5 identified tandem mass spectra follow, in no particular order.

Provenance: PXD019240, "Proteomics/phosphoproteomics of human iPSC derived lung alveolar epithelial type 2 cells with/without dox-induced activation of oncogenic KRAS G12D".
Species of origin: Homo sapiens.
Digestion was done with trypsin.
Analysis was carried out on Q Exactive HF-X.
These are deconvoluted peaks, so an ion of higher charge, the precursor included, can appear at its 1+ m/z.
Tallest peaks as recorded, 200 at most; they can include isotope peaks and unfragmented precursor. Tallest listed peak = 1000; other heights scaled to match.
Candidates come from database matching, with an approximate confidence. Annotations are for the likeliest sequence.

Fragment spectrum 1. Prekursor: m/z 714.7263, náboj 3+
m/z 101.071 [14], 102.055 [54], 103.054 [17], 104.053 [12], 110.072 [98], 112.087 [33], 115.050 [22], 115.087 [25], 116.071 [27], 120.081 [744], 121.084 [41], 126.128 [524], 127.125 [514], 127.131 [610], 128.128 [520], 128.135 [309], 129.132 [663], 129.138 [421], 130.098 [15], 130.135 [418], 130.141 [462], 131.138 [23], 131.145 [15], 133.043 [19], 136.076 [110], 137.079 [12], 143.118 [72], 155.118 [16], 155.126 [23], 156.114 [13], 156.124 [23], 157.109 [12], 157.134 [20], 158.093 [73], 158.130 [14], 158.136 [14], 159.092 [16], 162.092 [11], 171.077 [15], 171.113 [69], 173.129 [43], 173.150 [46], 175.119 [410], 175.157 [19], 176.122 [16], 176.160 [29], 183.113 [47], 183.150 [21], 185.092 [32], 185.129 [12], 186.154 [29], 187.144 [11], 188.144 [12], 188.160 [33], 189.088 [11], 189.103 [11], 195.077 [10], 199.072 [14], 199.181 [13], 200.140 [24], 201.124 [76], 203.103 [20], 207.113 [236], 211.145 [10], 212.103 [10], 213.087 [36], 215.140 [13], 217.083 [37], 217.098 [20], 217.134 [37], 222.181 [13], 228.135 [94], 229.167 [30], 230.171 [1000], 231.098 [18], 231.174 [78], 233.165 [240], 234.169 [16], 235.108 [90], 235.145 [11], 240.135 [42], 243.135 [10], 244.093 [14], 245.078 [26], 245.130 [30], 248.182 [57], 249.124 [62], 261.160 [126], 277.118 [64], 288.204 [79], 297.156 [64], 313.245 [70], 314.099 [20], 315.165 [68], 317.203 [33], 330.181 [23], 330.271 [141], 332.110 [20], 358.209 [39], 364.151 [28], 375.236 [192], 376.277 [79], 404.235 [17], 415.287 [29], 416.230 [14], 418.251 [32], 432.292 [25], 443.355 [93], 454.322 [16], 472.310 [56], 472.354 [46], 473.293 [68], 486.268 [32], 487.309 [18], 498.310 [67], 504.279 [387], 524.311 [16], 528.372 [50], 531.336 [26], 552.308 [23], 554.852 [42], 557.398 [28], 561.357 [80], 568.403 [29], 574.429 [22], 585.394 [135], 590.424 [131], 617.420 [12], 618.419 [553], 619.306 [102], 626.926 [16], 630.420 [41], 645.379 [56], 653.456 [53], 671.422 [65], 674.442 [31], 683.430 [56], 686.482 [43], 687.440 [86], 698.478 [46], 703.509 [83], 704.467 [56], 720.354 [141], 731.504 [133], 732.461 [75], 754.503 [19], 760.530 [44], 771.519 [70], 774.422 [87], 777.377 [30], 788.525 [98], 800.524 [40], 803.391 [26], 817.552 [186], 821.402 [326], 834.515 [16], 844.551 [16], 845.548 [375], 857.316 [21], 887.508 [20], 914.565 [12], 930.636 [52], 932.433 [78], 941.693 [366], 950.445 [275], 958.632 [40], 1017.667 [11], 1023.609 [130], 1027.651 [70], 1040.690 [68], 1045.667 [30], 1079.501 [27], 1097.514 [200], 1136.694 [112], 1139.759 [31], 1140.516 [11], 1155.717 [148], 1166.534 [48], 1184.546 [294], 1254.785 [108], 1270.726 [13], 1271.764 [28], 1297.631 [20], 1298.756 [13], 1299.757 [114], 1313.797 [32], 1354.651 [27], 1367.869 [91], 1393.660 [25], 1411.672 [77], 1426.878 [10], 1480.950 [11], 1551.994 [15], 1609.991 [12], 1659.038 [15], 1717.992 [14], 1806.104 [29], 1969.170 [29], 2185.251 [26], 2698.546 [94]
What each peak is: 102.055 = imm(E) | 112.087 = imm(R-17) | 115.050 = int GG | 120.081 = imm(F) | 121.084 = imm(F) M+1 | 126.128 = reporter | 127.125 = reporter | 127.131 = reporter | 128.128 = reporter | 128.135 = reporter | 129.132 = reporter | 129.138 = reporter | 130.135 = reporter | 130.141 = reporter | 131.138 = reporter | 131.145 = reporter | 143.118 = int IG-28 | 157.109 = y1-18 | 158.093 = y1-17 | 171.113 = int IG | 173.129 = int LS-28 | 175.119 = y1 | 176.122 = y1 M+1 | 183.113 = int LS-18 | 185.092 = int TT-18 | 189.088 = int TD-28 | 199.072 = int TD-18 | 201.124 = int LS | 203.103 = int TT | 207.113 = int SF-28 | 213.087 = int ET-18 | 217.083 = int TD | 217.098 = int SF-18 | 228.135 = int IGG | 230.171 = tag ion | 231.098 = int ET | 231.174 = tag ion M+1 | 233.165 = int LF-28 | 234.169 = int LF-28 M+1 | 235.108 = int SF | 245.078 = int DE | 249.124 = int FE-28 | 261.160 = int LF | 277.118 = int FE | 288.204 = y2 | 314.099 = int DES-18 | 315.165 = int GGLS | 330.271 = a1 | 332.110 = int DES | 358.209 = y3-17 | 364.151 = int SFE | 375.236 = y3 | 443.355 = a2 | 454.322 = b2-17 | 486.268 = y4-18 | 504.279 = y4 | 590.424 = a3 | 618.419 = b3 | 619.306 = y5 | 703.509 = a4 | 720.354 = y6 | 731.504 = b4 | 760.530 = a5 | 788.525 = b5 | 803.391 = y7-18 | 817.552 = a6 | 821.402 = y7 | 845.548 = b6 | 930.636 = a7 | 932.433 = y8-18 | 950.445 = y8 | 958.632 = b7 | 1017.667 = a8 | 1027.651 = b8-18 | 1045.667 = b8 | 1079.501 = y9-18 | 1097.514 = y9 | 1166.534 = y10-18 | 1184.546 = y10 | 1297.631 = y11 | 1354.651 = y12 | 1393.660 = y13-18 | 1411.672 = y13
Possible peptides:
1) K[+229.1629]LFIGGLSFETTDESLR (prob. 85%)
2) [+229.1629]-KLFIGGLSFETTDESLR (prob. 10%)

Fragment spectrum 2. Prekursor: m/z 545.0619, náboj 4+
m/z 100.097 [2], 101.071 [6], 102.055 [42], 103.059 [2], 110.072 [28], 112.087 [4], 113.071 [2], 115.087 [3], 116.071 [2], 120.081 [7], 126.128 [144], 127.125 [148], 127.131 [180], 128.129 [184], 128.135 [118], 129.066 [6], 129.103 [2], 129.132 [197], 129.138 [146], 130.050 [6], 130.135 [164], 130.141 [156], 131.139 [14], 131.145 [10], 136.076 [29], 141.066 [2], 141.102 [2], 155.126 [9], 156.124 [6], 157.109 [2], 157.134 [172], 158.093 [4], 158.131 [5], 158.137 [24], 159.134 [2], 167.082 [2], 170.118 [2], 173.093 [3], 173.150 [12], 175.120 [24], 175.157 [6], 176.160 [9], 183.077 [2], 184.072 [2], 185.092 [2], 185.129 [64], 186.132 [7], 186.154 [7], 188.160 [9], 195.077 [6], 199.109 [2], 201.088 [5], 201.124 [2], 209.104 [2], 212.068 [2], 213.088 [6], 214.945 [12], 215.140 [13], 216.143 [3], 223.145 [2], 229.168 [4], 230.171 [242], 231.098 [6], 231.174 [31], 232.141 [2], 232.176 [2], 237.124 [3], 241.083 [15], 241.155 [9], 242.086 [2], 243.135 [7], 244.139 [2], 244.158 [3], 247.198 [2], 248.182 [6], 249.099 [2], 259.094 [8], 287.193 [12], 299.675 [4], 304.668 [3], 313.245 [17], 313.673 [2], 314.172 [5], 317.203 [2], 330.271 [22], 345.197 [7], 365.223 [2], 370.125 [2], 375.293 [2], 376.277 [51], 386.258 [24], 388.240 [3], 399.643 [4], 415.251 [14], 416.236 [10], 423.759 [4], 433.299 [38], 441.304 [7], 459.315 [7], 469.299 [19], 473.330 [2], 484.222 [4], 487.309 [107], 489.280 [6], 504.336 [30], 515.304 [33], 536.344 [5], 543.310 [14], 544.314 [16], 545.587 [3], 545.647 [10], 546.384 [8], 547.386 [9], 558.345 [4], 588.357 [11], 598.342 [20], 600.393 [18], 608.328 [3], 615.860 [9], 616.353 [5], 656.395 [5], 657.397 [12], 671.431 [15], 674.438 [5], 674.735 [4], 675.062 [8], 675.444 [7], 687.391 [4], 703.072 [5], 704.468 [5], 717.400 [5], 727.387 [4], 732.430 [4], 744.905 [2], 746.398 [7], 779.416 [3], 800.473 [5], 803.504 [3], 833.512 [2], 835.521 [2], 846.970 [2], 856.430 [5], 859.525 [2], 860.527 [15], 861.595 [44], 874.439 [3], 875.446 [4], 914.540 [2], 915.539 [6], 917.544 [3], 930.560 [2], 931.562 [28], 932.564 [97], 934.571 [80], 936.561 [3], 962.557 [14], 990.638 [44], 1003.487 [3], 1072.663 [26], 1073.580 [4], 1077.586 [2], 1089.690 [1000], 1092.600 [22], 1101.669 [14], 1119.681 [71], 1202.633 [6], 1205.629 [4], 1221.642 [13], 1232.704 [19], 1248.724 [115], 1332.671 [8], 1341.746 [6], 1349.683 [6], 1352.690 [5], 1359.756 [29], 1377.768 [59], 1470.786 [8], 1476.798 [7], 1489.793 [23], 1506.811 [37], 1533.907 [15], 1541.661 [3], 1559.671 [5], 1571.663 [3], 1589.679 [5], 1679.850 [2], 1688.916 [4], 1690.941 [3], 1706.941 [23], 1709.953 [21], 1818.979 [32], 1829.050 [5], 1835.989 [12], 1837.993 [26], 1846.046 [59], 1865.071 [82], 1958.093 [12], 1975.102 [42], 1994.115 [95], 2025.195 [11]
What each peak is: 101.071 = imm(Q) | 102.055 = imm(E) | 103.059 = imm(E) M+1 | 126.128 = reporter | 127.125 = reporter | 127.131 = reporter | 128.129 = reporter | 128.135 = reporter | 129.132 = reporter | 129.138 = reporter | 130.135 = reporter | 130.141 = reporter | 131.139 = reporter | 131.145 = reporter | 157.134 = a2 | 158.137 = a2 M+1 | 185.129 = b2 | 186.132 = b2 M+1 | 230.171 = tag ion | 231.174 = tag ion M+1 | 232.176 = tag ion M+2 | 244.158 = y2-17^2 | 314.172 = b3 | 376.277 = y1 | 487.309 = y2-17 | 504.336 = y2 | 600.393 = int LEK[+229.1629] | 615.860 = y6-18^2 | 616.353 = y6-17^2 | 671.431 = b4 | 744.905 = y8-18^2 | 800.473 = b5 | 861.595 = y3 | 990.638 = y4 | 1101.669 = y5-18 | 1119.681 = y5 | 1248.724 = y6 | 1359.756 = y7-18 | 1377.768 = y7 | 1489.793 = y8-17 | 1506.811 = y8 | 1846.046 = y9-18 | 1975.102 = y10-18
Possible peptides:
1) ALEK[+229.1629]EEEEEK[+229.1629]QK[+229.1629] (prob. 99%)

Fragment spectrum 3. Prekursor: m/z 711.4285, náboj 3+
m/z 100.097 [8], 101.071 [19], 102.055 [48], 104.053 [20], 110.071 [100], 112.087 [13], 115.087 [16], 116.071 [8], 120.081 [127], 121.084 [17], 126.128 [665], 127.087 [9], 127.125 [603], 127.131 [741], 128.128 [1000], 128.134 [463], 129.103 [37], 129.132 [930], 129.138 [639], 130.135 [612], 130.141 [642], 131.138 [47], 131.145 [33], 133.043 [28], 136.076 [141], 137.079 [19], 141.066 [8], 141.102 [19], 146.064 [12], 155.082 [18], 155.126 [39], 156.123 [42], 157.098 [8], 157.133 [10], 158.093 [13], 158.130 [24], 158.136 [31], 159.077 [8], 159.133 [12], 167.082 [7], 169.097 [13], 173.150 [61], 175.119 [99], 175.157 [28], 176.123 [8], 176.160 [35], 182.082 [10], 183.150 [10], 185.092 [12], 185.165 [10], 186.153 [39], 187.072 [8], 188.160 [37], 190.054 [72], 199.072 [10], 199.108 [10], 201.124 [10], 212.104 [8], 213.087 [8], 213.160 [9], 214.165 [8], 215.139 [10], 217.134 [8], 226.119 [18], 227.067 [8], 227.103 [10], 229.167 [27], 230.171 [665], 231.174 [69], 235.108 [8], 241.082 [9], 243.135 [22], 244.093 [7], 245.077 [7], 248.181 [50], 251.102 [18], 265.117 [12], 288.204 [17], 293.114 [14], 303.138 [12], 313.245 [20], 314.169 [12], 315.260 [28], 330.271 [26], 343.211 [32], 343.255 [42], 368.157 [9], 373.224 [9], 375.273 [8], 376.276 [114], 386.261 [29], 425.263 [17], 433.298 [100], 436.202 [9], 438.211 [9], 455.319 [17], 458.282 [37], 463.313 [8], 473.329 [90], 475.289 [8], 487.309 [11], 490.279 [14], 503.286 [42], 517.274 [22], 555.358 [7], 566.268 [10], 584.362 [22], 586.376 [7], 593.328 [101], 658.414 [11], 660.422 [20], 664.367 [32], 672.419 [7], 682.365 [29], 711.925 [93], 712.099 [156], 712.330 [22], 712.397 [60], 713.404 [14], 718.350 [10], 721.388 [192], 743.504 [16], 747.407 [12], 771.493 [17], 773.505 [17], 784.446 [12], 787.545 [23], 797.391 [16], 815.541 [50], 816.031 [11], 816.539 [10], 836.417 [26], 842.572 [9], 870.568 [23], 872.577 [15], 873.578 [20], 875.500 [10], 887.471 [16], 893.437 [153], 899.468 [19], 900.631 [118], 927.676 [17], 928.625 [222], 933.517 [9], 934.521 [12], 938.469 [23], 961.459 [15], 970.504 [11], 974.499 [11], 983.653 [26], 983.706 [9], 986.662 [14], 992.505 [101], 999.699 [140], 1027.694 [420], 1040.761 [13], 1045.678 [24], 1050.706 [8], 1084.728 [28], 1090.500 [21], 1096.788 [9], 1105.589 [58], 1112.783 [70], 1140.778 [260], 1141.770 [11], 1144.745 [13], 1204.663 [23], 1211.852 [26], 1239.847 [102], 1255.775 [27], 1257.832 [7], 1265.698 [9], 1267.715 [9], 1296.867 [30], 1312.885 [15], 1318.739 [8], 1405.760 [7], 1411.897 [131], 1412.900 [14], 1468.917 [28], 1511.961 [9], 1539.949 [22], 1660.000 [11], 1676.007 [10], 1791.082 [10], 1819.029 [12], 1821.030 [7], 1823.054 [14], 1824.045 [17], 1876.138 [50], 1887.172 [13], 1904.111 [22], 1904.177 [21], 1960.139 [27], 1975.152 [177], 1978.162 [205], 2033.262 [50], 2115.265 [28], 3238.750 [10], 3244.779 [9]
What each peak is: 126.128 = reporter | 127.125 = reporter | 127.131 = reporter | 128.128 = reporter | 128.134 = reporter | 129.132 = reporter | 129.138 = reporter | 130.135 = reporter | 130.141 = reporter | 131.138 = reporter | 131.145 = reporter | 133.043 = imm(C(cam)) | 230.171 = tag ion | 231.174 = tag ion M+1 | 244.093 = int DGA | 376.276 = y1 | 433.298 = y2 | 458.282 = b1 | 593.328 = y3 | 664.367 = y4 | 721.388 = y5 | 787.545 = a2 | 815.541 = b2 | 816.539 = b2 M+1 | 836.417 = y6 | 893.437 = y7 | 900.631 = a3 | 928.625 = b3 | 974.499 = y8-18 | 992.505 = y8 | 999.699 = a4 | 1027.694 = b4 | 1105.589 = y9 | 1112.783 = a5 | 1140.778 = b5 | 1204.663 = y10 | 1211.852 = a6 | 1239.847 = b6 | 1296.867 = b7 | 1411.897 = b8 | 1412.900 = b8 M+1 | 1468.917 = b9 | 1511.961 = a10 | 1539.949 = b10
Possible peptides:
1) [+229.1629]-K[+100.0160]K[+229.1629]LVIVGDGAC[+57.0215]GK[+229.1629] (prob. 90%)

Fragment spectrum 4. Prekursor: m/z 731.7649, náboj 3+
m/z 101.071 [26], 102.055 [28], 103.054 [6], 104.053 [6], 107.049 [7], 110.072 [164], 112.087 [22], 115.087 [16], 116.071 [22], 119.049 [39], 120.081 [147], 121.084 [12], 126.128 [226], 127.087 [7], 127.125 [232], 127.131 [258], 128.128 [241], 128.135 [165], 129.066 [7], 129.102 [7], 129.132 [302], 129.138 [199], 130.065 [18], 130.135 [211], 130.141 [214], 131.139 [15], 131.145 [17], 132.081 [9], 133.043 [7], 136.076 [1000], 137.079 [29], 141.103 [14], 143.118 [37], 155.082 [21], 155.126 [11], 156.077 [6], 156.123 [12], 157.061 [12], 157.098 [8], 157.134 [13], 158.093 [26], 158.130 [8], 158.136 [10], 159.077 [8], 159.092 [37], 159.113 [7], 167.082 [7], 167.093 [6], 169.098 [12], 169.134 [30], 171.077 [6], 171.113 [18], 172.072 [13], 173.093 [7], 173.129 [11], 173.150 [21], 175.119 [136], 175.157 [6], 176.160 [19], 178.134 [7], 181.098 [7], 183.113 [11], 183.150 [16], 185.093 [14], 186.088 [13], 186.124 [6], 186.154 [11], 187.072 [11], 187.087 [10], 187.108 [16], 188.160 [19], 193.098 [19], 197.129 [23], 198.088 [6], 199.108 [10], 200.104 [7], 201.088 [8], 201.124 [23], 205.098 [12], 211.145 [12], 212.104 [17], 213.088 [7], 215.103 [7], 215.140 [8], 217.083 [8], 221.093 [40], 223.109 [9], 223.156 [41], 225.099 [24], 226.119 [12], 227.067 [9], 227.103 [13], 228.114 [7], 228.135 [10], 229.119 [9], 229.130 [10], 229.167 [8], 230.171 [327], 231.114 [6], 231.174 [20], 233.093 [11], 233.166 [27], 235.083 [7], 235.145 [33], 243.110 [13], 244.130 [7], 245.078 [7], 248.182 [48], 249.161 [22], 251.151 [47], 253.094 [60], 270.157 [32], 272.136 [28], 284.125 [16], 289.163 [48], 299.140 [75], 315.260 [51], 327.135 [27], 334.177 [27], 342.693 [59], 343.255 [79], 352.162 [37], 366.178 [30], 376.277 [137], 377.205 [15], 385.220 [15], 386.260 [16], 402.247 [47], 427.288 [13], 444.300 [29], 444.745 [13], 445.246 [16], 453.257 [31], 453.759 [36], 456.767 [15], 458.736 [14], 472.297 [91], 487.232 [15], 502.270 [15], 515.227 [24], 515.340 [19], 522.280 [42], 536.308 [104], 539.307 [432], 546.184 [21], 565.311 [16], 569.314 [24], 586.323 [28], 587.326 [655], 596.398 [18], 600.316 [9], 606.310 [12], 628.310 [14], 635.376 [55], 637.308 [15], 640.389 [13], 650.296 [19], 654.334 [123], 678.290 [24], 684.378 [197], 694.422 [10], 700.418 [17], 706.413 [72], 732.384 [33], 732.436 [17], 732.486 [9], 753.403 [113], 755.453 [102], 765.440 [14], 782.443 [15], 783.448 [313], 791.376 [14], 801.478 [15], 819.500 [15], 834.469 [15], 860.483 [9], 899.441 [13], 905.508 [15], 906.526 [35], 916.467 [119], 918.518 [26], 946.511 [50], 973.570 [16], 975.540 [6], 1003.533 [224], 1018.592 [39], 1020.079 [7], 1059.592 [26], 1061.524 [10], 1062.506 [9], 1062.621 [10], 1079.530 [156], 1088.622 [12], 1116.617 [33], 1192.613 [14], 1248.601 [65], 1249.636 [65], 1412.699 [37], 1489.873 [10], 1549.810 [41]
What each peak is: 120.081 = imm(F) | 121.084 = imm(F) M+1 | 126.128 = reporter | 127.125 = reporter | 127.131 = reporter | 128.128 = reporter | 128.135 = reporter | 129.132 = reporter | 129.138 = reporter | 130.135 = reporter | 130.141 = reporter | 131.139 = reporter | 131.145 = reporter | 133.043 = imm(C(cam)) | 223.156 = b2^2 | 230.171 = tag ion | 231.174 = tag ion M+1 | 376.277 = y1 | 427.288 = b2-18 | 444.745 = b7-17^2 | 453.257 = b7^2 | 536.308 = y2 | 635.376 = y3 | 706.413 = y4 | 819.500 = y5 | 834.469 = b6 | 905.508 = b7 | 906.526 = y6 | 1018.592 = b8 | 1062.621 = y8
Possible peptides:
1) SK[+229.1629]FGANAILGVSLAVC[+57.0215]K[+229.1629] (prob. 90%)

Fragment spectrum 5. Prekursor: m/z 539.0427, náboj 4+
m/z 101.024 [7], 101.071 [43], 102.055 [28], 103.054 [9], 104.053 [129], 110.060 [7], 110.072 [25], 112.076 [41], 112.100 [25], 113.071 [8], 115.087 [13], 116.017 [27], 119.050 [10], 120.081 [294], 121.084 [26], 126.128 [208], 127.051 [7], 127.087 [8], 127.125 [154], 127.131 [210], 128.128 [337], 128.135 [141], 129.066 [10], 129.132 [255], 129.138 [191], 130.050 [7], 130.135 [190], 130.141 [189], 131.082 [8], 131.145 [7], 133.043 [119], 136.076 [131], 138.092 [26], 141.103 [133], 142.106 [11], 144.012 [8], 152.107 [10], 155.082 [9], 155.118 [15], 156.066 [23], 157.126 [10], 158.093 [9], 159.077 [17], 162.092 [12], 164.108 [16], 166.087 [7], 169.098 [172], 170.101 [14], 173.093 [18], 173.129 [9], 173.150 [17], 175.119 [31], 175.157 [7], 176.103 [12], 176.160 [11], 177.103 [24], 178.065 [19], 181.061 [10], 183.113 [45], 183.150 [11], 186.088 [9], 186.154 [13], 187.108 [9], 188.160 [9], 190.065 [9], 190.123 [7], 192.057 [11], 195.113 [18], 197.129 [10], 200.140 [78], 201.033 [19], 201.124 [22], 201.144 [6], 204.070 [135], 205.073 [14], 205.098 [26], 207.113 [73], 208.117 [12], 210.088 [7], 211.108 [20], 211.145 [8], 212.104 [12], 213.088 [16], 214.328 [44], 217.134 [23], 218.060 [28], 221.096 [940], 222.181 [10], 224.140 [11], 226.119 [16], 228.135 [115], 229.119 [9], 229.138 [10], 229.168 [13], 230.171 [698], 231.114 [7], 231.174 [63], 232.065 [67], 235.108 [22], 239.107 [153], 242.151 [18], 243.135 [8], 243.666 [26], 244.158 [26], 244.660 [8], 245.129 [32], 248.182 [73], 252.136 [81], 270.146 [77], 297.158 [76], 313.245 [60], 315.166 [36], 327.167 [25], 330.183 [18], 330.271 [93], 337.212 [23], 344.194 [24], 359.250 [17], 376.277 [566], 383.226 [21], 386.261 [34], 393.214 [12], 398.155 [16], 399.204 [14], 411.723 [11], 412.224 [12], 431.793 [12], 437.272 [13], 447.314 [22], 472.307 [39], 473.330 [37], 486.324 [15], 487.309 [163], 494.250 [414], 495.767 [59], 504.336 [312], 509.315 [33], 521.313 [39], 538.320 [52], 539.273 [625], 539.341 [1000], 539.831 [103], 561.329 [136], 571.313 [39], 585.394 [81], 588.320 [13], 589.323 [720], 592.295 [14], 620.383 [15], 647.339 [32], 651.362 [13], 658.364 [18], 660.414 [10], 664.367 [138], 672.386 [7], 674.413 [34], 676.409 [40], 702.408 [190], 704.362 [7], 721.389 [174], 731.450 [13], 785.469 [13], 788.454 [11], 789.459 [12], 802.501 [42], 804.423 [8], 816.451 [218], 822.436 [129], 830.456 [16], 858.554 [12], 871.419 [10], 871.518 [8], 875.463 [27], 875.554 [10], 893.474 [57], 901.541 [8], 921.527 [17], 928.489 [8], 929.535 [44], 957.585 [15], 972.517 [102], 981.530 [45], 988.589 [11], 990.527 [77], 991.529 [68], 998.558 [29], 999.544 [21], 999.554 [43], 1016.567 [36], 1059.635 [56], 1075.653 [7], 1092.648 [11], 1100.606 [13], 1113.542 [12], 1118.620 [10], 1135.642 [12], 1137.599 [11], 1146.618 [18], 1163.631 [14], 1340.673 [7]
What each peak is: 101.071 = imm(Q) | 104.053 = imm(M) | 120.081 = imm(F) | 121.084 = imm(F) M+1 | 126.128 = reporter | 127.125 = reporter | 127.131 = reporter | 128.128 = reporter | 128.135 = reporter | 129.132 = reporter | 129.138 = reporter | 130.135 = reporter | 130.141 = reporter | 131.082 = int TG-28 | 131.145 = reporter | 133.043 = imm(C(cam)) | 141.103 = int PA-28 | 142.106 = int PA-28 M+1 | 155.082 = int AT-18 | 159.077 = int TG | 169.098 = int PA | 170.101 = int PA M+1 | 173.093 = int AT | 173.129 = int IS-28 | 183.113 = int IS-18 | 190.065 = int GC[+57.0215]-28 | 200.140 = int LN-28 | 201.124 = int IS | 201.144 = int LN-28 M+1 | 207.113 = int SF-28 | 208.117 = int SF-28 M+1 | 217.134 = int FP-28 | 218.060 = int GC[+57.0215] | 228.135 = int LN | 229.138 = int LN M+1 | 230.171 = tag ion | 231.174 = tag ion M+1 | 235.108 = int SF | 244.158 = y2-17^2 | 244.660 = y2-17^2 M+1 | 245.129 = int FP | 252.136 = int PAT-18 | 270.146 = int PAT | 297.158 = int NIS-18 | 315.166 = int NIS | 327.167 = int PATG | 359.250 = y1-17 | 376.277 = y1 | 411.723 = y5^2 | 412.224 = y5^2 M+1 | 486.324 = y2-18 | 487.309 = y2-17 | 495.767 = y7^2 | 504.336 = y2 | 561.329 = a2 | 571.313 = b2-18 | 589.323 = b2 | 647.339 = y3-17 | 664.367 = y3 | 674.413 = a3 | 702.408 = b3 | 704.362 = y4-17 | 721.389 = y4 | 788.454 = a4 | 804.423 = y5-18 | 816.451 = b4 | 822.436 = y5 | 875.463 = y6-18 | 893.474 = y6 | 901.541 = a5 | 929.535 = b5 | 972.517 = y7-18 | 990.527 = y7 | 991.529 = y7 M+1 | 998.558 = b6-18 | 999.544 = b6-17 | 1016.567 = b6 | 1135.642 = a7 | 1137.599 = y8 | 1146.618 = b7-17 | 1163.631 = b7
Possible peptides:
1) [+229.1629]-MK[+100.0160]LNISFPATGC[+57.0215]QK[+229.1629] (prob. 90%)